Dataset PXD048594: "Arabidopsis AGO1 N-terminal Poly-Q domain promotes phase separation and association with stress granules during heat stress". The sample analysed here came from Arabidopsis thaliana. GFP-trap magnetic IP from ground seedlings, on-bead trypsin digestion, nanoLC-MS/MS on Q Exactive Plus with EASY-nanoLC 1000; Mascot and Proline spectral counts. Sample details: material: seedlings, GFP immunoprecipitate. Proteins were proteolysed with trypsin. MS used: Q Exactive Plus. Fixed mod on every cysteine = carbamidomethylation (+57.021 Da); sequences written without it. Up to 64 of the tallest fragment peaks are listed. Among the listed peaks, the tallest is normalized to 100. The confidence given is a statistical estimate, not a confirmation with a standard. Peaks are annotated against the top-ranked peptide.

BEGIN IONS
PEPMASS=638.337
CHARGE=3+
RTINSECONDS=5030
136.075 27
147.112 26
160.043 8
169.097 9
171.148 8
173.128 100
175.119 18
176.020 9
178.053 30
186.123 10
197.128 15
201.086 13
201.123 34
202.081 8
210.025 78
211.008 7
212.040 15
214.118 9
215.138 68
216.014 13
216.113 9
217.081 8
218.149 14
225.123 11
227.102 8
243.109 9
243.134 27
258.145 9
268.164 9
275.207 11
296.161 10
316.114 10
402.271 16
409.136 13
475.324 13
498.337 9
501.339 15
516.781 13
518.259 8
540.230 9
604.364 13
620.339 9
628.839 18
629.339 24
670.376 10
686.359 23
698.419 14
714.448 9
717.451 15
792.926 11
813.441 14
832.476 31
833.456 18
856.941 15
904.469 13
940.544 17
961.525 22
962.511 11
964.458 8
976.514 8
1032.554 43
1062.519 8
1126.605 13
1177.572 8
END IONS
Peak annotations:
  147.112 y1 +K
  218.149 y2 +A
  402.271 y4 +AL
  501.339 y5 +V
  714.448 y7 +NV
  940.544 y9 +PE
  1126.605 y11 +GE
  856.941 y16²⁺
  201.123 b2 +SL
  173.128 a2
Assignment: SLENNTKGEPENVVALAK (90%)
Modified residues: none | Molecular formula: C81H137N23O30 | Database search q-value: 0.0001 | Order taken from the database: S1-L2, E3-K7, G8-E9, P10-E11, N12-V13, A15-L16
Another precursor seems to contribute: ELAEDIESLKK, 2+, precursor 637.84. Ions: b2 243.134, y2 275.207, y4 475.324, y5 604.364, y6 717.451, y7 832.476, y9 1032.554